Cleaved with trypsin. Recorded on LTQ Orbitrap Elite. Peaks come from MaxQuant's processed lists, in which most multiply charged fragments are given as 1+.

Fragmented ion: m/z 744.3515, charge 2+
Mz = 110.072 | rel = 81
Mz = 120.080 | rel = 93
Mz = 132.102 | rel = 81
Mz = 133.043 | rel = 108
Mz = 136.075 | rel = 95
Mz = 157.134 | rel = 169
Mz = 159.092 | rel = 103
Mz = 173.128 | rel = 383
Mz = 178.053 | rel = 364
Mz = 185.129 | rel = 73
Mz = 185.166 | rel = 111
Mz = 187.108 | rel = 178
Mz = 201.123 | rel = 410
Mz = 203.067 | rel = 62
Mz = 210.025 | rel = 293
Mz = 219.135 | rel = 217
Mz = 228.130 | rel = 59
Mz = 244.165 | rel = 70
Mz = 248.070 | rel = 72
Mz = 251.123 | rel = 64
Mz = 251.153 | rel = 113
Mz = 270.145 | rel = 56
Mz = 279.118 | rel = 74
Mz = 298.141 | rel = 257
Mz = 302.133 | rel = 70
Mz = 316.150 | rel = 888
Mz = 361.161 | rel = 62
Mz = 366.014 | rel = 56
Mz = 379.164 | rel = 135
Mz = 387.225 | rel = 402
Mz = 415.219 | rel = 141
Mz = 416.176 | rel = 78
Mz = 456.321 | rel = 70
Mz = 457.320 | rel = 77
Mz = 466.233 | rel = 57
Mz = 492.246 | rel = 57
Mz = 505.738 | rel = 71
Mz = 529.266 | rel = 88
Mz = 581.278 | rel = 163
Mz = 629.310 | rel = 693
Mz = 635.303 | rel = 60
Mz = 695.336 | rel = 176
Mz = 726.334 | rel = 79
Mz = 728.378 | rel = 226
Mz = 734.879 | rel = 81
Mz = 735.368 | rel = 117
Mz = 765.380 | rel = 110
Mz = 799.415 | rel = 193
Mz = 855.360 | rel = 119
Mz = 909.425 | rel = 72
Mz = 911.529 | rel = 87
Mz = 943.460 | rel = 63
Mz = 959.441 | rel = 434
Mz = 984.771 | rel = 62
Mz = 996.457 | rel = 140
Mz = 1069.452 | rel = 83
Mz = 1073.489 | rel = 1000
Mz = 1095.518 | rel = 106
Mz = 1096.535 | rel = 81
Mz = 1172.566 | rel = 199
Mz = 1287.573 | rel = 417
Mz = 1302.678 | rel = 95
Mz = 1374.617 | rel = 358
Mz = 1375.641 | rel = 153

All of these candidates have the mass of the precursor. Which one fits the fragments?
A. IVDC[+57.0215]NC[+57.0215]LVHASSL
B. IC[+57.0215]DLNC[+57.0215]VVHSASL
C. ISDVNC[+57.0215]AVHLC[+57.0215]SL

The answer is ISDVNC[+57.0215]AVHLC[+57.0215]SL, option C.

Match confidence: confident
Assignments: 110.072 imm(H) | 132.102 y1 | 133.043 imm(C(cam)) | 173.128 a2 | 201.123 b2 | 203.067 internal SD | 219.135 y2 | 248.070 internal C[+57.0215]S | 251.153 internal HL | 298.141 b3-H2O | 302.133 internal SDV | 316.150 b3 | 379.164 y3 | 387.225 a4 | 415.219 b4 | 416.176 internal SDVN | 492.246 y4 | 529.266 b5 | 629.310 y5 | 728.378 y6 | 799.415 y7 | 959.441 y8 | 996.457 b9 | 1073.489 y9 | 1172.566 y10 | 1287.573 y11 | 1374.617 y12